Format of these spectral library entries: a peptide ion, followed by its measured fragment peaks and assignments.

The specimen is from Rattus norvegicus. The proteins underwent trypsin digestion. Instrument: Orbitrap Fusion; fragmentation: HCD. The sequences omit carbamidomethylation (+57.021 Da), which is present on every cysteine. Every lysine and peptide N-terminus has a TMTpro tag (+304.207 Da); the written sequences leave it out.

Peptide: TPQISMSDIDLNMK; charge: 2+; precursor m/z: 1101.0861
136.076 4
138.055 5
173.498 9
173.502 7
175.119 14
198.123 5 int PQ-CO
226.118 24 int PQ
230.170 33
232.177 8
233.180 15
248.193 6
305.214 47 whole tag
339.202 11 int PQI
348.256 4
362.236 25
362.272 6
376.251 5
376.287 5
378.267 26 a(1)
388.251 6
388.288 14
404.282 8
405.259 5
406.262 100 b(1)
408.224 5
418.298 6
420.241 5
421.138 4 int SMSD
423.235 7
426.235 4 int PQIS
434.256 4
451.319 55 y(1)
475.318 7 a(2)
517.366 3
519.346 4
548.372 6
582.360 18 y(2)
603.378 7 a(3)
631.373 23 b(3)
632.393 6
696.403 20 y(3)
716.461 6 a(4)
744.457 13 b(4)
759.333 7
809.486 22 y(4)
813.478 4 b(5)-H2O
831.488 8 b(5)
924.512 9 y(5)
962.527 4 b(6)
985.564 6
986.065 16
987.444 6
1024.503 7
1025.531 4
1026.538 6
1037.598 9 y(6)
1092.077 3 prec-H2O^2
1152.620 4 y(7)
1164.588 7 b(8)
1215.130 5
1239.656 6 y(8)
1392.698 6 b(10)
1457.730 7 y(10)
1795.931 4 y(13)
Estimated confidence: fairly high

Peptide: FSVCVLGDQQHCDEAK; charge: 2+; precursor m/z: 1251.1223
138.055 26
173.500 93
187.071 15
192.054 14
204.087 20
230.170 61
232.176 17
233.180 32
240.098 13
244.093 30
270.072 20
283.103 15
287.099 13
304.125 17
305.214 62 whole tag
341.108 16
355.125 17
359.119 15
376.288 14
388.288 18
404.282 25
420.241 76
422.248 12
424.287 32 a(1)
451.320 100 y(1)
452.283 70 b(1)
456.135 13
517.366 17
522.356 34 y(2)
534.284 82
539.315 56 b(2)
543.167 12
571.160 12
619.373 49
638.384 40 b(3)
647.367 97
651.399 39 y(3)
702.410 12
704.390 23
730.405 51
748.415 78 y(4)-H2O
766.427 16 y(4)
770.417 19 a(4)
798.412 59 b(4)
806.472 17
817.469 14
818.456 15
833.504 16
834.496 17
843.489 36
861.499 75
878.526 53
897.482 38 b(5)
926.456 23 y(5)
990.950 17
1010.564 23 b(6)
1051.572 35
1063.514 23 y(6)
1064.516 34
1134.608 12
1182.614 16 b(8)
1183.613 18 b(8) iso1
1303.610 12
1320.634 12
Estimated confidence: high

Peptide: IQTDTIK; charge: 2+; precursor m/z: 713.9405
173.150 6
173.501 29
175.119 12
179.170 5
199.108 13
230.170 70
232.177 11
233.180 21
248.194 5
304.230 5
305.214 65 whole tag
322.241 8
323.225 5
348.221 6
348.257 13
362.236 6
388.288 11
390.304 41 a(1)
406.262 12
418.298 73 b(1)
420.240 5
434.257 8
451.320 100 y(1)
453.287 5
454.289 6
461.304 4
477.299 17
508.340 5
546.357 30 b(2)
562.389 5
564.404 21 y(2)
590.383 20
595.373 15
647.405 11 b(3)
650.383 14
665.451 45 y(3)
703.467 10
704.935 7 prec-H2O^2
724.415 9
762.431 53 b(4)
780.479 15 y(4)
802.401 5
832.509 8
837.498 9
845.469 6 b(5)-H2O
863.479 18 b(5)
881.526 17 y(5)
958.552 8 b(6)-H2O
976.563 20 b(6)
991.575 7 y(6)-H2O
992.560 10 y(6)-NH3
1009.583 16 y(6)
1122.668 12
1197.711 11
1249.723 5
1253.741 7
1254.736 9
1265.739 25
1266.740 38
1268.746 18
1269.749 25
1270.753 25
1271.756 47
1272.757 47
Estimated confidence: high

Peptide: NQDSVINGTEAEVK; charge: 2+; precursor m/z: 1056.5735
173.149 3
173.501 9
179.170 5
230.170 38
232.177 7
233.180 16
305.214 25 whole tag
322.241 3
323.225 3
388.288 9
391.262 5 a(1)
419.257 38 b(1)
436.284 4
450.317 4
451.320 100 y(1)
481.267 3
519.321 6 a(2)
547.315 20 b(2)
550.388 44 y(2)
565.326 3
645.317 4 b(3)-NH3
661.340 3
661.420 6 y(3)-H2O
662.343 66 b(3)
679.431 24 y(3)
721.379 7 a(4)
731.364 7 b(4)-H2O
749.375 51 b(4)
750.467 27 y(4)
802.438 4
820.448 28 a(5)
830.433 13 b(5)-H2O
831.420 4 b(5)-NH3
848.443 69 b(5)
861.501 4 y(5)-H2O
879.511 11 y(5)
882.458 3
904.473 3
933.533 5 a(6)
960.555 4
961.527 44 b(6)
980.559 9 y(6)
1008.623 4
1037.580 21 y(7)
1047.572 11 prec-H2O^2
1048.063 16 prec-NH3^2
1075.569 21 b(7)
1117.569 3
1132.592 7 b(8)
1134.595 5 y(8)-NH3
1151.623 26 y(8)
1233.640 6 b(9)
1264.708 14 y(9)
1362.684 8 b(10)
1416.695 3 b(11)-NH3
1433.718 7 b(11)
1450.809 9 y(11)
1545.739 3 b(12)-NH3
1562.760 8 b(12)
1934.988 4
1940.003 4
1951.005 5
1952.008 7
1955.017 6
Estimated confidence: high